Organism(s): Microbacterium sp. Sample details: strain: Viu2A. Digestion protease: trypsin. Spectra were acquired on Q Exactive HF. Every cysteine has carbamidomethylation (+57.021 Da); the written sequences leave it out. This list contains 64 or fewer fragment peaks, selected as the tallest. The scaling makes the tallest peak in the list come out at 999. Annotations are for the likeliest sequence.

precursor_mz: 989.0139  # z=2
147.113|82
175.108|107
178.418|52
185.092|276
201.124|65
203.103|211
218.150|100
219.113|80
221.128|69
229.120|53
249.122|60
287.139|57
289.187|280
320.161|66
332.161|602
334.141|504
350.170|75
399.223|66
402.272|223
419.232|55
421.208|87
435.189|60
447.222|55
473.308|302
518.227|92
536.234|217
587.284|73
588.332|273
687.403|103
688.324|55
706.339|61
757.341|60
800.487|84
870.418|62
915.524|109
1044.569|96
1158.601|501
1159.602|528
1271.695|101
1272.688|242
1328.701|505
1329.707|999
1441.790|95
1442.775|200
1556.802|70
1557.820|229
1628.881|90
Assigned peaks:
332.16 → b3-H2O
1159.60 → y11 M+1
1328.70 → y13
334.14 → int(FAD)
1158.60 → y11
473.31 → y5
289.19 → y3
185.09 → b2-H2O
588.33 → y6
402.27 → y4
536.23 → b5
203.10 → b2
175.11 → a2
687.40 → y7
1271.70 → y12
218.15 → y2
1441.79 → y14
518.23 → b5-H2O
421.21 → b4
800.49 → y8
147.11 → y1
219.11 → int(FA)
350.17 → b3
1556.80 → y15
221.13 → int(TF-CO)
399.22 → int(DLGI)
320.16 → int(TFA)
201.12 → y2-NH3
706.34 → b7
435.19 → int(TFAD)
249.12 → int(TF)
447.22 → int(FADL)
688.32 → b7-H2O
229.12 → int(DL)
Best hit: TTFADLGIDQDIVDALAAK [high]
Mods: none | Elemental formula: C87H141N21O31 | Error: +1.5 ppm | Intensity explained: 72% | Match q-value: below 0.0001